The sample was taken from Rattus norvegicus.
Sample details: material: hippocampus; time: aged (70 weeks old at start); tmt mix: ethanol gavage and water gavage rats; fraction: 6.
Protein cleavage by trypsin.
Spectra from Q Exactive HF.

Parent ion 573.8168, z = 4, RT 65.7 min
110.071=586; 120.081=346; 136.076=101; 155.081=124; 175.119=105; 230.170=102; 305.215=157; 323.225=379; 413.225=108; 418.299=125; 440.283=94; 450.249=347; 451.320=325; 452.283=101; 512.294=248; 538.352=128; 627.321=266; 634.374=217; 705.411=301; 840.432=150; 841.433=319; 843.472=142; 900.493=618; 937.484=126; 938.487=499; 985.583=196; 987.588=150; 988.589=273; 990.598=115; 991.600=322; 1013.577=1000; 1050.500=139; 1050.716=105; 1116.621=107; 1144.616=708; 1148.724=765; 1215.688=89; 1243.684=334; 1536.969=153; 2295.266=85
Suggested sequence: (tmtpro)-TIDAHGLMVLPGGVDVHTR
Confidence: confident, 98%
Calculated monoisotopic mass: 2291.2381 Da
Bonds covered: 9 of 18
Order not shown by the fragments: T1-D3, H5-G6, L7-L10, G12-V14, H17-T18
Marked peaks: 110.071 = H immonium, 175.119 = y1+, 305.215 = tag ion, 413.225 = y3+, 450.249 = b6++, 512.294 = y4+, 627.321 = y5+, 634.374 = b3+, 705.411 = b4+, 840.432 = y8+, 937.484 = y9+